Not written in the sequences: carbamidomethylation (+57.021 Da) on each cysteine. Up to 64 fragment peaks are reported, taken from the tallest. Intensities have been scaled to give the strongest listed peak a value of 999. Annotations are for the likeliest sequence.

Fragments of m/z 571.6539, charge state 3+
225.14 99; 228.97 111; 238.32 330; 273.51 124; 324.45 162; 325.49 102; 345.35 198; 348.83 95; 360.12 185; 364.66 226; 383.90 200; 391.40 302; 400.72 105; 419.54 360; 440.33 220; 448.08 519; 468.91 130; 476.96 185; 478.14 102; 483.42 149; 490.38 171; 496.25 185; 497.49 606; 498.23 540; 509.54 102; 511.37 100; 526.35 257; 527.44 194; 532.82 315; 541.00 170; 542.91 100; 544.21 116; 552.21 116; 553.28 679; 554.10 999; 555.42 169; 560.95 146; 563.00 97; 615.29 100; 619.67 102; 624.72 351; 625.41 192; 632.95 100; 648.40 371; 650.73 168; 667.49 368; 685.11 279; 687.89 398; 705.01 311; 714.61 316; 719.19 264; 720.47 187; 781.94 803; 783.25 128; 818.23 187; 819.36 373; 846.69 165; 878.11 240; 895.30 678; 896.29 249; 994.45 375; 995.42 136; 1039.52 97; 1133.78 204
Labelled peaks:
m/z 448.08: y4
m/z 648.40: y6
m/z 719.19: y7
m/z 360.12: y7²⁺
m/z 818.23: y8
m/z 685.11: b5
m/z 895.30: b7
m/z 994.45: b8
m/z 497.49: b8²⁺
m/z 544.21: y5-NH3
m/z 896.29: b7 isotope
m/z 995.42: b8 isotope
Possible sequences:
- LNFFYPLVASIPGFK (99%)
Monoisotopic mass: 1711.9338 Da
Explained intensity: 25%
Protein's organism: Trichococcus patagoniensis
Observed mass: 1711.940 Da

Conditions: Sample: Trichococcus patagoniensis. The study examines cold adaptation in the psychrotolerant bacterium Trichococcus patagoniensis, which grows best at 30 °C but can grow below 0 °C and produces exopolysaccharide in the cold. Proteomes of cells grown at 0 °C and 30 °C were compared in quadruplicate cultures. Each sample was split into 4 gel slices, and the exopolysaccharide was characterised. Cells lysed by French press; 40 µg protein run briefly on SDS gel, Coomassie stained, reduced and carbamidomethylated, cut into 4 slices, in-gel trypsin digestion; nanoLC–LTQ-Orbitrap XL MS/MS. Protease: trypsin. Precursor fragmentation: CID. Fragment tolerance: 0.5 m/z.